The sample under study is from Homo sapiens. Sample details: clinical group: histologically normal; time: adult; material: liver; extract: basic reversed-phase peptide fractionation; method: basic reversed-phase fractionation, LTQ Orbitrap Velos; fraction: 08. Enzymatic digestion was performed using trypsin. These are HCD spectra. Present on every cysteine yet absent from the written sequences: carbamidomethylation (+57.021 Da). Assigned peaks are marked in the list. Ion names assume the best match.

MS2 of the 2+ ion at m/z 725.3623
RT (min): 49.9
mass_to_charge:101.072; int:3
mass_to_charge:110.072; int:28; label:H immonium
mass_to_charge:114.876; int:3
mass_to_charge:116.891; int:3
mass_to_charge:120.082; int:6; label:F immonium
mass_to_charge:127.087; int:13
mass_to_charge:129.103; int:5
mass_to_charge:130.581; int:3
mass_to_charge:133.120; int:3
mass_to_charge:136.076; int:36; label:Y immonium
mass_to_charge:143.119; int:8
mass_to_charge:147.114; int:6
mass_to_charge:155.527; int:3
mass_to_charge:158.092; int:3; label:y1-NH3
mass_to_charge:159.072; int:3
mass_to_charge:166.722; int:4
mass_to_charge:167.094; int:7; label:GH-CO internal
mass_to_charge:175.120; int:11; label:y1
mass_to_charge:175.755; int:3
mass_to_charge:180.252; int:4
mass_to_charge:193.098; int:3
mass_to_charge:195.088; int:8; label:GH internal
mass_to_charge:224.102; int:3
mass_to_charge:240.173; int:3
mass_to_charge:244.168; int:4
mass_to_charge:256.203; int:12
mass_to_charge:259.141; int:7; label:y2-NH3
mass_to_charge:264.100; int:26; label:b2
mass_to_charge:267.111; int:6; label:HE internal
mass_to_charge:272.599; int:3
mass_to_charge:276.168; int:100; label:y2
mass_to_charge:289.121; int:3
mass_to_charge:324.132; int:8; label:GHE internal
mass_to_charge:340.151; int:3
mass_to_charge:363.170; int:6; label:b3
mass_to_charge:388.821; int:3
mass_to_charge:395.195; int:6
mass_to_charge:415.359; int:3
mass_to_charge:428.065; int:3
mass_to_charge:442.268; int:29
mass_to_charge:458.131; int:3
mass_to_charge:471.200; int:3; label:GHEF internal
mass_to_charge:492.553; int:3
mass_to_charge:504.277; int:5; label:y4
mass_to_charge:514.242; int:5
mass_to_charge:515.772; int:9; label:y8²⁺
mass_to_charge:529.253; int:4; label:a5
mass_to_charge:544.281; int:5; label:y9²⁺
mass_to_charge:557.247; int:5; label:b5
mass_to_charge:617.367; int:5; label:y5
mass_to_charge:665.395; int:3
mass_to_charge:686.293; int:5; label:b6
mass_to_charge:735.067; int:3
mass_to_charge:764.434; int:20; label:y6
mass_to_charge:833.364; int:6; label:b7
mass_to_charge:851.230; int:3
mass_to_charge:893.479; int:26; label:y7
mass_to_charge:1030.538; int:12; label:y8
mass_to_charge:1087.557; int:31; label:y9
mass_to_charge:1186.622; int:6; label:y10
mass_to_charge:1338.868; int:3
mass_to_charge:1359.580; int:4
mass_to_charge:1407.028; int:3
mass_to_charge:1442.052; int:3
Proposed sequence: [Carbamyl]-GYVGHEFILDTR [0.99]
Mods: carbamylation on the N-terminus
Chemical formula: C65H96N18O20
Intensity explained: 69%
Bonds covered: 9 of 11
Organism: Homo sapiens
Order not fixed by the main ion series: G1-Y2, L9-D10